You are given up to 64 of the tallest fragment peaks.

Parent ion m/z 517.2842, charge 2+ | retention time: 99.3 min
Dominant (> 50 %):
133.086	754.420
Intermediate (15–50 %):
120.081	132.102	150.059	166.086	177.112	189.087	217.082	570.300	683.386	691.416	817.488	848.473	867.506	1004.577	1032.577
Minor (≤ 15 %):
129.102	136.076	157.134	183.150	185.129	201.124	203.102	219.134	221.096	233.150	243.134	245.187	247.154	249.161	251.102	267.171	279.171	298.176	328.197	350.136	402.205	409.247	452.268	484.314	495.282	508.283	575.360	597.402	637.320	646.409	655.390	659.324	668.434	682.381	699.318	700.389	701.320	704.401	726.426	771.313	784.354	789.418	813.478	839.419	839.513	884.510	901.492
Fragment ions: y1 +M 150.059, y2 +A 221.096, y5 +KLL 575.360, y6 +E 704.401, y7 +I 817.488, y7^2 409.247, b2 +SE 217.082, b6 700.389, b7 +L 813.478, b8 +A 884.510, b6-H2O 682.381, a2 189.087, precursor-H2O^2 508.283
Call: SEIEKLLAM
Reliability: 99%
Close rivals: none
Calculated monoisotopic mass: 1032.5525 Da; Precursor mass error: +1.3 ppm; Bond coverage: 6 of 8; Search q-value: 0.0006; Protein match: ADP-ribosylation factor-like protein 4A (ARL4A, P40617); Location: 145-153; Species: Homo sapiens; Precursor neutral mass: 1032.554 Da

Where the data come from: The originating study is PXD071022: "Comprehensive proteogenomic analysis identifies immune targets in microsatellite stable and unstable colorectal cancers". Sample source (organism): Homo sapiens. A protease was not used on the sample before the peptides were measured. Source instrument: Orbitrap Ascend.